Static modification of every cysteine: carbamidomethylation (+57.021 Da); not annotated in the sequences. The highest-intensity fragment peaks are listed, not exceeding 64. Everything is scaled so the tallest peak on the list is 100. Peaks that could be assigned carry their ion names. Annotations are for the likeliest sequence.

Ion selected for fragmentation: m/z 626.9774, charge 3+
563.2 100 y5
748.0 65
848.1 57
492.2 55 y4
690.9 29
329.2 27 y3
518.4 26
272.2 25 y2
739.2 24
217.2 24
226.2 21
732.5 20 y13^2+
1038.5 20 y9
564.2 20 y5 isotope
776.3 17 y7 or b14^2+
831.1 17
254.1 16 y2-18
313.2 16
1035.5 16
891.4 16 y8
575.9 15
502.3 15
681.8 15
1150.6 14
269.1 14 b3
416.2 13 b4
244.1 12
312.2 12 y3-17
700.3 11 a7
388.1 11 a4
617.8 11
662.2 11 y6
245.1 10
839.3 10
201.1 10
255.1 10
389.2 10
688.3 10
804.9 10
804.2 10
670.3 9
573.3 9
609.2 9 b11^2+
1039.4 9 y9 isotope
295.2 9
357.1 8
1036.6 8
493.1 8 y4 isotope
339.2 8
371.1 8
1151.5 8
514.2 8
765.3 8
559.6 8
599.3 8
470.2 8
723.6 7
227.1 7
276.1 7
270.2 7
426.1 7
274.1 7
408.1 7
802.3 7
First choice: GNPFPQSIFDNVAYGPR
Confidence in the match: 0.99
Other candidates: none found
Modified residues: none
Theoretical neutral mass: 1877.9060 Da
Backbone bonds with an ion: 9 of 16
Protein: Phosphate import ATP-binding protein PstB 1 (pstB1, P46342)
Protein positions: 103-119
Species: Bacillus subtilis

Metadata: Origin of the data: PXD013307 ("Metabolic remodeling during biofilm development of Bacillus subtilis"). Sample source (organism): Bacillus subtilis subsp. subtilis NCIB 3610 = ATCC 6051 = DSM 10. Recorded for this sample: strain: NCIB 3610; material: pellicle biofilm cells; time: 28 h. The proteins underwent trypsin digestion. Acquired with HCD fragmentation. The fragment scans are low resolution (about ±0.5 m/z).